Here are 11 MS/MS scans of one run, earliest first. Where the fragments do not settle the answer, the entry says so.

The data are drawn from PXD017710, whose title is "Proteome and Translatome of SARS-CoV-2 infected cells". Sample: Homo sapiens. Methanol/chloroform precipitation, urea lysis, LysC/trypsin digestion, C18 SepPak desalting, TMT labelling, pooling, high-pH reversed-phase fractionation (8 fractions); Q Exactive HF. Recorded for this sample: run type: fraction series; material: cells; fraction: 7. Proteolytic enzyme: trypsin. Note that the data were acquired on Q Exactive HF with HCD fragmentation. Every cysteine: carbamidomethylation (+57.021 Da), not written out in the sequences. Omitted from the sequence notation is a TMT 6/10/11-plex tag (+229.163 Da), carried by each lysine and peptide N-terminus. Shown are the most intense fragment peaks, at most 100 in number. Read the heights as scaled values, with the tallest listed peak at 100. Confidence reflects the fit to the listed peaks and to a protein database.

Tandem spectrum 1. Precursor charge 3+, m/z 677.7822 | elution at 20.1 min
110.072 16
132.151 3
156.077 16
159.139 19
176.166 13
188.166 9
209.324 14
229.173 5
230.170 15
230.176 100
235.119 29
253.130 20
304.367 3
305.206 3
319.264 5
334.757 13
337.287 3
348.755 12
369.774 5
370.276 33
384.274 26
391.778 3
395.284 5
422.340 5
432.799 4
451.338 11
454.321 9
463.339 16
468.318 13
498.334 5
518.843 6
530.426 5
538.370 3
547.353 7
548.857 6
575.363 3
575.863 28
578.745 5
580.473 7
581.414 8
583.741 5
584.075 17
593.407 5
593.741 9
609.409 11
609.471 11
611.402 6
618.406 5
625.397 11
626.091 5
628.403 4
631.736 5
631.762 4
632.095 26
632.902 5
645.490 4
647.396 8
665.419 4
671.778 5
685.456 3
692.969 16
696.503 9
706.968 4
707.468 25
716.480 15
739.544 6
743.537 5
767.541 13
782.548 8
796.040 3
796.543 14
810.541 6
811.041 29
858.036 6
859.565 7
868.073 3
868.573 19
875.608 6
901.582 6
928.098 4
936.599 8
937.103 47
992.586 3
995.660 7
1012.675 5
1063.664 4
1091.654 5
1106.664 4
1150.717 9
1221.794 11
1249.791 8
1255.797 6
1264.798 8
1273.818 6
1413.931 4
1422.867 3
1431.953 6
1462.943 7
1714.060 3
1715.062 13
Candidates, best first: no reliable match

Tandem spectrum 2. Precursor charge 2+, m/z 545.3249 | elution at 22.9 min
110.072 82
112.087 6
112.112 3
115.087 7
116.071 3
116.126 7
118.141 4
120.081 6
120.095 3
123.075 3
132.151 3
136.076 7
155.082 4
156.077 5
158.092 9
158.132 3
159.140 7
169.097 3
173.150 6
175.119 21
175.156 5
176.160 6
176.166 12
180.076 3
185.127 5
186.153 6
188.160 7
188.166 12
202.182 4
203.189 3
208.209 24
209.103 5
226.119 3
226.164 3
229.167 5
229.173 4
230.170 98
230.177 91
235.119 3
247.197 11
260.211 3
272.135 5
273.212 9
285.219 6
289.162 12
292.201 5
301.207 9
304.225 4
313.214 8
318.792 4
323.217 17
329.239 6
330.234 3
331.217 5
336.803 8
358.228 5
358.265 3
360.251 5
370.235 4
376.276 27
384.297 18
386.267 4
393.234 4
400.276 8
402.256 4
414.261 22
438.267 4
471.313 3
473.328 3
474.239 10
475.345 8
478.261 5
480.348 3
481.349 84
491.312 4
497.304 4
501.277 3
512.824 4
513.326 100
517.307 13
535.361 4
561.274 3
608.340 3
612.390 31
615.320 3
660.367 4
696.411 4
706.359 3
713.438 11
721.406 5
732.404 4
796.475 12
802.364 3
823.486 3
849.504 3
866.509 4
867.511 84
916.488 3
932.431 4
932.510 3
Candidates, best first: no reliable match

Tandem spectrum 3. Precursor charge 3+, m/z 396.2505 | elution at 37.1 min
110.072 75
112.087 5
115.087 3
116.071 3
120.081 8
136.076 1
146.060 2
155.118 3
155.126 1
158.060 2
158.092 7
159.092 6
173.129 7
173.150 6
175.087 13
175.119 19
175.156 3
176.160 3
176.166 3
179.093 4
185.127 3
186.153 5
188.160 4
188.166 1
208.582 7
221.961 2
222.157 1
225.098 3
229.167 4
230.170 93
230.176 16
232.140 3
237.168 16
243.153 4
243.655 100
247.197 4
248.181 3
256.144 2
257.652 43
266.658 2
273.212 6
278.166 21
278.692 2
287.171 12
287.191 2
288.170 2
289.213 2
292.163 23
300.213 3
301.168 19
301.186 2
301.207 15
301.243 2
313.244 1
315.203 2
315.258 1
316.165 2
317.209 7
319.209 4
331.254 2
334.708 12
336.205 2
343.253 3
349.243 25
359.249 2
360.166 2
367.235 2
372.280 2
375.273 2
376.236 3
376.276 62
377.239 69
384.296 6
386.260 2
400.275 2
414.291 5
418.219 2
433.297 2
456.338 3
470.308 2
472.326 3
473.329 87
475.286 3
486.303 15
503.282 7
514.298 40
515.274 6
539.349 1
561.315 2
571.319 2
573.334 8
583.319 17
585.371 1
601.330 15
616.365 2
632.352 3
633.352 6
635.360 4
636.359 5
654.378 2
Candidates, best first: not identified

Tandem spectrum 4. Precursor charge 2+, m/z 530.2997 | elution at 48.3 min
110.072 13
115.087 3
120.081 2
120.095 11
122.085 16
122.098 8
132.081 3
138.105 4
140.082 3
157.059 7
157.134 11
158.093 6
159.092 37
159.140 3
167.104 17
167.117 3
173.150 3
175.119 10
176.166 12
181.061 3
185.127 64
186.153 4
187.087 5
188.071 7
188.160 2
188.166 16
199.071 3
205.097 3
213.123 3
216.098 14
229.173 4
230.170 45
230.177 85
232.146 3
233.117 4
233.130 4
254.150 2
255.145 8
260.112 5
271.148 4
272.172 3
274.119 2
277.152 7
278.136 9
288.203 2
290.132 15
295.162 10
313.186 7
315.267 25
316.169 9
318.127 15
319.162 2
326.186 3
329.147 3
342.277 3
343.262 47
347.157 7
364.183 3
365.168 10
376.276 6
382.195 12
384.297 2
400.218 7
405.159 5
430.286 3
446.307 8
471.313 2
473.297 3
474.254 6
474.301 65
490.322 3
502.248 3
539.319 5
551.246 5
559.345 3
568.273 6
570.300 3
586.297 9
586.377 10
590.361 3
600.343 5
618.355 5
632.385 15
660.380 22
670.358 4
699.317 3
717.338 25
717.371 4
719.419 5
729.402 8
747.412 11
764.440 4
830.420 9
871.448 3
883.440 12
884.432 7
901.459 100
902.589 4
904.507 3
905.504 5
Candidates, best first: no confident match

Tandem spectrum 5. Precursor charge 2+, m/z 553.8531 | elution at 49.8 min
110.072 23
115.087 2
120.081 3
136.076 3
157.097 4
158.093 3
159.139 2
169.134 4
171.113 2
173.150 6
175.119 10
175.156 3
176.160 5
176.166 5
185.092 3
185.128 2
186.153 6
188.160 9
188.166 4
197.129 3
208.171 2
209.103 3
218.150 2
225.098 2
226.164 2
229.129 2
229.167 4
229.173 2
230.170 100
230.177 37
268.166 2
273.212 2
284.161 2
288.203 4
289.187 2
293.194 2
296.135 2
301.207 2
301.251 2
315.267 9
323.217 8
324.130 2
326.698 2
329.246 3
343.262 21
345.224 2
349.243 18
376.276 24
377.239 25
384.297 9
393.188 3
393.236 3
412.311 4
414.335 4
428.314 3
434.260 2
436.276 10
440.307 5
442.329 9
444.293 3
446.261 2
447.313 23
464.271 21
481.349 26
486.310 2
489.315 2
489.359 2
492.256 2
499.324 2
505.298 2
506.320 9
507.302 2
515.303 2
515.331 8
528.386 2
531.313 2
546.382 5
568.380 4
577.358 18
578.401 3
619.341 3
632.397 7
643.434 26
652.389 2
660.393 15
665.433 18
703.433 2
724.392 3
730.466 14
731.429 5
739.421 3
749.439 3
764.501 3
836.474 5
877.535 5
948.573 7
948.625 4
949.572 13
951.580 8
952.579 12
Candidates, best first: not identified

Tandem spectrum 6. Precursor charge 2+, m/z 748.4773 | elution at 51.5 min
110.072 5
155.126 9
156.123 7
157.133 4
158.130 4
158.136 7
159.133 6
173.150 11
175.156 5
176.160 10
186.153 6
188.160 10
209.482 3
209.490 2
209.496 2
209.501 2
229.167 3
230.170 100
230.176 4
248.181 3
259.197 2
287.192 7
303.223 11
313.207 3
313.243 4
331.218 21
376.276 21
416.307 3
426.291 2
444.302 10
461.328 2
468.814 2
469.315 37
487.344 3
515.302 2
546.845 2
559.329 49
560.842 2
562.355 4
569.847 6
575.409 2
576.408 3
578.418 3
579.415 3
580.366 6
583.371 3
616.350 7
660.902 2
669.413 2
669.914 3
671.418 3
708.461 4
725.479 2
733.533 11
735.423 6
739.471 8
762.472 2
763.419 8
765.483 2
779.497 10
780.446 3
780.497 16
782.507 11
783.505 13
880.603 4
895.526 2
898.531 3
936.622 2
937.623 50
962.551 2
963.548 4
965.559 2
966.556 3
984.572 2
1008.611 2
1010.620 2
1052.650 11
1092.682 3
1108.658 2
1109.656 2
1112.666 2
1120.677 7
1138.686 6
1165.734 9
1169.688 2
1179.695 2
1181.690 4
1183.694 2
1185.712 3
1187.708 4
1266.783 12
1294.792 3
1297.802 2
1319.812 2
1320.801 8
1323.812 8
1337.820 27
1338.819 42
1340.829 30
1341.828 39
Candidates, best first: {"TLDGFKK": "99%"}
What each peak is: {"230.17": "cleaved tag", "303.22": "a1", "331.22": "b1", "376.28": "y1", "416.31": "a2", "426.29": "b2-H2O", "444.30": "b2", "469.32": "y4²⁺", "559.33": "b3", "560.84": "b6²⁺", "562.36": "int(GFK)", "583.37": "y6²⁺", "616.35": "b4", "733.53": "y2", "735.42": "a5", "739.47": "precursor-H2O²⁺", "763.42": "b5", "880.60": "y3", "937.62": "y4", "1052.65": "y5", "1092.68": "a6", "1120.68": "b6", "1165.73": "y6"}

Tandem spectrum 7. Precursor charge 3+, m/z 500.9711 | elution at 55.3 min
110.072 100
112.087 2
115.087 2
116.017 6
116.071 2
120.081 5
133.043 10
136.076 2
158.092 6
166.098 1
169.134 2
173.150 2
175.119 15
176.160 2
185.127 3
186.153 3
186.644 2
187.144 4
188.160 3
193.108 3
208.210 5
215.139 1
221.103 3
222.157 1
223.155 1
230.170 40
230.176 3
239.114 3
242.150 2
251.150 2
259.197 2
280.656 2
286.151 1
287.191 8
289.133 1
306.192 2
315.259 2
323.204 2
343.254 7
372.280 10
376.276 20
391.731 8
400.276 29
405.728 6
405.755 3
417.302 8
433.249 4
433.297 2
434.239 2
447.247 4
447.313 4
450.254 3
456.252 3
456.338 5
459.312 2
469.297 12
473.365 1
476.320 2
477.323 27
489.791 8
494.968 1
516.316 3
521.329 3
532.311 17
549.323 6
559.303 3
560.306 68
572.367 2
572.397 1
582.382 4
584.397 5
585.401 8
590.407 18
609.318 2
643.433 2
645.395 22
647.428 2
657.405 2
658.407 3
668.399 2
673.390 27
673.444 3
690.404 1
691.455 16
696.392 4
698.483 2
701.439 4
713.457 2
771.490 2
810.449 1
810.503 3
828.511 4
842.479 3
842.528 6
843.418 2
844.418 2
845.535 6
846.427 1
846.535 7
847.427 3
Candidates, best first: {"GICIHTLTK": "99%"}
What each peak is: {"110.07": "imm(H)", "133.04": "imm(C(cam))", "187.14": "int(TL-CO)", "215.14": "int(TL)", "221.10": "int(HT-H2O)", "223.16": "int(IH-CO)", "230.17": "cleaved tag", "239.11": "int(HT)", "251.15": "int(IH)", "259.20": "a1", "287.19": "b1", "372.28": "a2", "376.28": "y1", "400.28": "b2", "405.73": "b5²⁺", "405.76": "y5-H2O²⁺", "447.25": "b6-H2O²⁺", "456.25": "b6²⁺", "459.31": "y2-H2O", "477.32": "y2", "494.97": "precursor-H2O³⁺", "532.31": "a3", "560.31": "b3", "572.40": "y3-H2O", "590.41": "y3", "645.40": "a4", "673.39": "b4", "673.44": "y4-H2O", "691.46": "y4", "810.45": "b5", "810.50": "y5-H2O", "828.51": "y5"}

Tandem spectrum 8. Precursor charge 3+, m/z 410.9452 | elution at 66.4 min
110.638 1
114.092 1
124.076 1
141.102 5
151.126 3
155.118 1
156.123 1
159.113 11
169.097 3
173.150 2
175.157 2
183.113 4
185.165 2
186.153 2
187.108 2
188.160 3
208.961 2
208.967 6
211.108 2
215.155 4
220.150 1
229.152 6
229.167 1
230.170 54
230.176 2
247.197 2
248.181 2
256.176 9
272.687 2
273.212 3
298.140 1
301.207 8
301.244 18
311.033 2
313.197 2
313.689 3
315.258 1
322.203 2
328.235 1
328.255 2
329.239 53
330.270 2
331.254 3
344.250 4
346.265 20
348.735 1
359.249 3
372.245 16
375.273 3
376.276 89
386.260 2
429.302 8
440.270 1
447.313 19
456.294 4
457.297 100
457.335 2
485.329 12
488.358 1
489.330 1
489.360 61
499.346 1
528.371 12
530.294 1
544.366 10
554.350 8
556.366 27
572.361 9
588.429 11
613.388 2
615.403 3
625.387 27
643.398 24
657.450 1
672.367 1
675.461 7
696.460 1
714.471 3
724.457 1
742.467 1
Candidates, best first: {"VQVSVLK": "99%"}
What each peak is: {"159.11": "int(VS-CO)", "169.10": "int(VS-H2O)", "187.11": "int(VS)", "230.17": "cleaved tag", "301.24": "a1", "329.24": "b1", "359.25": "y1-NH3", "376.28": "y1", "429.30": "a2", "440.27": "b2-NH3", "457.30": "b2", "489.36": "y2", "528.37": "a3", "556.37": "b3", "588.43": "y3", "615.40": "a4", "625.39": "b4-H2O", "643.40": "b4", "657.45": "y4-H2O", "675.46": "y4", "714.47": "a5", "724.46": "b5-H2O", "742.47": "b5"}

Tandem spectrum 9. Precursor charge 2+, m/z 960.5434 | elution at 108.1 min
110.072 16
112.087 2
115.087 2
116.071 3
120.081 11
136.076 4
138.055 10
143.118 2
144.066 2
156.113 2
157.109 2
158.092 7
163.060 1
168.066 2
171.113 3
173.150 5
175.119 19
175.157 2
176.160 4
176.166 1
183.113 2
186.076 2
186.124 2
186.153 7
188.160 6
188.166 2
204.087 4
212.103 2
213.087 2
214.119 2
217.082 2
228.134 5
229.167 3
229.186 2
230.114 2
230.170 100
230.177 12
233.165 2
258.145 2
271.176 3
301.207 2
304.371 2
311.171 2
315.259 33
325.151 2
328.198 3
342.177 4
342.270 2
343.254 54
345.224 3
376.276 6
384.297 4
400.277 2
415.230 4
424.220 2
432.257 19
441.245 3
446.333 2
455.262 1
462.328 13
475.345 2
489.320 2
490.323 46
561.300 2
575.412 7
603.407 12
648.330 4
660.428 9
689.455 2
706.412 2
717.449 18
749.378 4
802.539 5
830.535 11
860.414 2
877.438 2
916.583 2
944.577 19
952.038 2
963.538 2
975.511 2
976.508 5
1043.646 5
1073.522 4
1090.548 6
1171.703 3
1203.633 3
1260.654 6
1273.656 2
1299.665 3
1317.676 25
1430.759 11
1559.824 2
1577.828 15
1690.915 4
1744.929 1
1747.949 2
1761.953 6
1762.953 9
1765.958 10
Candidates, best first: {"LFIGGLNVQTSESGLR": "99%"}
What each peak is: {"112.09": "imm(R-NH3)", "120.08": "imm(F)", "143.12": "int(IG-CO)", "157.11": "y1-H2O", "158.09": "y1-NH3", "171.11": "int(IG)", "175.12": "y1", "186.12": "int(NV-CO)", "212.10": "int(QT-H2O)", "214.12": "int(NV)", "217.08": "int(SE)", "228.13": "int(LN)", "230.11": "int(QT)", "230.17": "cleaved tag", "258.15": "int(SGL)", "271.18": "y2-NH3", "315.26": "a1", "328.20": "y3-NH3", "342.18": "int(NVQ)", "343.25": "b1", "345.22": "y3", "415.23": "y4-NH3", "432.26": "y4", "455.26": "int(LNVQ)", "462.33": "a2", "490.32": "b2", "561.30": "y5", "575.41": "a3", "603.41": "b3", "648.33": "y6", "660.43": "b4", "689.46": "a5", "717.45": "b5", "749.38": "y7", "802.54": "a6", "830.54": "b6", "860.41": "y8-NH3", "877.44": "y8", "916.58": "a7", "944.58": "b7", "976.51": "y9", "1043.65": "b8", "1073.52": "y10-NH3", "1090.55": "y10", "1171.70": "b9", "1203.63": "y11", "1260.65": "y12", "1299.67": "y13-H2O", "1317.68": "y13", "1430.76": "y14", "1559.82": "y15-H2O", "1577.83": "y15"}

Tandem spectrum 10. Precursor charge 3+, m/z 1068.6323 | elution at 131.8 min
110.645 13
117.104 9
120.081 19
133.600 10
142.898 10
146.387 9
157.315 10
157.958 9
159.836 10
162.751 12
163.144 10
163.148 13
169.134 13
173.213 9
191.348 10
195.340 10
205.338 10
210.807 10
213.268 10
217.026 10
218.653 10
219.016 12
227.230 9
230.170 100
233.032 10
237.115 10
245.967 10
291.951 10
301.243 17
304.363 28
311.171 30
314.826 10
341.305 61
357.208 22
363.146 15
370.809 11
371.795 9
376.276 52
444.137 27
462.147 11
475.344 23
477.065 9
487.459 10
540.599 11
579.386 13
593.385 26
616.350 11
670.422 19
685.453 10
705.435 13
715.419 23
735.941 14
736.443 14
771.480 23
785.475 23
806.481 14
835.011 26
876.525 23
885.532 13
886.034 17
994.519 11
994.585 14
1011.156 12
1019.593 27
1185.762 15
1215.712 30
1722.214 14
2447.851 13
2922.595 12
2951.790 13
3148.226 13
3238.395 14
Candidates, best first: no confident match

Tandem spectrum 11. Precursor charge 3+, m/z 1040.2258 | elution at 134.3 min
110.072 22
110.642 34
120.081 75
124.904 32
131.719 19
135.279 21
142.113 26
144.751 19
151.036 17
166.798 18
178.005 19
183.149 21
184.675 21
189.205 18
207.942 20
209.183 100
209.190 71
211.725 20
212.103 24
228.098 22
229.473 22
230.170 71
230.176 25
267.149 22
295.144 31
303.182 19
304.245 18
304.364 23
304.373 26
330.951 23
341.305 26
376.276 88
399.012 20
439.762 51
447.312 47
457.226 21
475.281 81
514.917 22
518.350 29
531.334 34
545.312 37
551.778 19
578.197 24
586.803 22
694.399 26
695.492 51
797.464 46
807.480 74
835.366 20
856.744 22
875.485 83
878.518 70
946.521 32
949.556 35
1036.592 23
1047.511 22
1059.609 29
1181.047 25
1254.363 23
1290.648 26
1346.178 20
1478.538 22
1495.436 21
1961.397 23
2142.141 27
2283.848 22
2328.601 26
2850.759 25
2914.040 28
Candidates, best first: no reliable match